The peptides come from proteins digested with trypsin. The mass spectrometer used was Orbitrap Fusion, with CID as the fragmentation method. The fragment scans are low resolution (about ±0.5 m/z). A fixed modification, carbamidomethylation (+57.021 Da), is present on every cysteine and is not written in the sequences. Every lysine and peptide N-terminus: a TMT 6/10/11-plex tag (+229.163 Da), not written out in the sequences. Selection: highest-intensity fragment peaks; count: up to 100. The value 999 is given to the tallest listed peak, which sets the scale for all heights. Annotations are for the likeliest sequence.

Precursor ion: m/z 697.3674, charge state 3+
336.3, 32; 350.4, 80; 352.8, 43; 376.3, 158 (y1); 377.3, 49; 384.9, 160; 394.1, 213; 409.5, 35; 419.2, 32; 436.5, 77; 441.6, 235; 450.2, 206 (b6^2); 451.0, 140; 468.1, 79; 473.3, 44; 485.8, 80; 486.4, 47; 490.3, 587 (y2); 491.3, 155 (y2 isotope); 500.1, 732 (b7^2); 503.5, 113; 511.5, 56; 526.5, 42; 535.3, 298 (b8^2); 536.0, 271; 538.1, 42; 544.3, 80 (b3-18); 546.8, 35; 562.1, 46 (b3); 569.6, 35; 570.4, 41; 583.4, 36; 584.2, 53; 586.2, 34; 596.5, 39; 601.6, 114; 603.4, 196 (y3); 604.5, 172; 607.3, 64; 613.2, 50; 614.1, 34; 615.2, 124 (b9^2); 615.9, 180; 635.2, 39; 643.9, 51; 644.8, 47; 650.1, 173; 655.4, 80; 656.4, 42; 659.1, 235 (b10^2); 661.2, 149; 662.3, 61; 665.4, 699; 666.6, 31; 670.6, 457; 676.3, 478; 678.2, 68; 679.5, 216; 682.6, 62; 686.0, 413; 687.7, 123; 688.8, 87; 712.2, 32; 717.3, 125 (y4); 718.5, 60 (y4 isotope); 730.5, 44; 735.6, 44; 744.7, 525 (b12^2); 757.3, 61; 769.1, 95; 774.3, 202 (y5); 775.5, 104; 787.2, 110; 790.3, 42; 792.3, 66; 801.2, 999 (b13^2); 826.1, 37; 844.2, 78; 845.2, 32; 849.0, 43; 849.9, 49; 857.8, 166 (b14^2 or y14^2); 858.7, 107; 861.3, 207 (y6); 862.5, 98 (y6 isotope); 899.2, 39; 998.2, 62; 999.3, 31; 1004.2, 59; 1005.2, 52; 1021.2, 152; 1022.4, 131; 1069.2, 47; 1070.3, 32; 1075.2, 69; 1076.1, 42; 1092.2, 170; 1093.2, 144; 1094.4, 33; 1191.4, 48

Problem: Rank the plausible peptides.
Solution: M(+15.99)GQHSLVACSGNLNK
How sure: 99%

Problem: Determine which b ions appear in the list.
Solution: b3, b6, b7, b8, b9, b10, b12 and b13.

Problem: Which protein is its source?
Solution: Poly [ADP-ribose] polymerase 2 (PARP2, Q9UGN5), residues 157 to 171.

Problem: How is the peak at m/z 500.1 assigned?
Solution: What appears at m/z 500.1 is b7^2, namely the first 7 residues (MGQHSLV), charge 2+.